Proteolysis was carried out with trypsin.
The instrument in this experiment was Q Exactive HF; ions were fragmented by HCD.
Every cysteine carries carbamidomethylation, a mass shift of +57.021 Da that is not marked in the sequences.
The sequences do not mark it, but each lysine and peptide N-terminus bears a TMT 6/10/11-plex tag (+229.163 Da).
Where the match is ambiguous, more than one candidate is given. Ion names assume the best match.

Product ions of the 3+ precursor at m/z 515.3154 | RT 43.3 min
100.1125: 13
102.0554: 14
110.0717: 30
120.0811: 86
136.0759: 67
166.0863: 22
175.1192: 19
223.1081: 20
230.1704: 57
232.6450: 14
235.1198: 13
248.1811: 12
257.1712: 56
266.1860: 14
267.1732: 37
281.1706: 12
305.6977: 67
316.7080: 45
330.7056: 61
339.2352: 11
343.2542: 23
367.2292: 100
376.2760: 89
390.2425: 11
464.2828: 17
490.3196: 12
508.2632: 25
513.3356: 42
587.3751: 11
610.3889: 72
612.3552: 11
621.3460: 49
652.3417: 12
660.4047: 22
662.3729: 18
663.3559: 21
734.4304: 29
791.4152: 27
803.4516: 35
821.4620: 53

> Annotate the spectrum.
y1: 376.2760
y2: 513.3356
y2 2+: 257.1712
y3: 610.3889
y3 2+: 305.6977
b2: 508.2632
b3: 621.3460
b4: 734.4304
b5: 821.4620
b5-H2O: 803.4516
int PH: 235.1198
int YLL: 390.2425
imm(H): 110.0717
imm(Y): 136.0759
tag ion: 230.1704

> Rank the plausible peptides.
N[Deamidated]YLLSLPHK [near certain]

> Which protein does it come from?
Mitogen-activated protein kinase 1 (Mapk1, P63086), residues 260 to 268.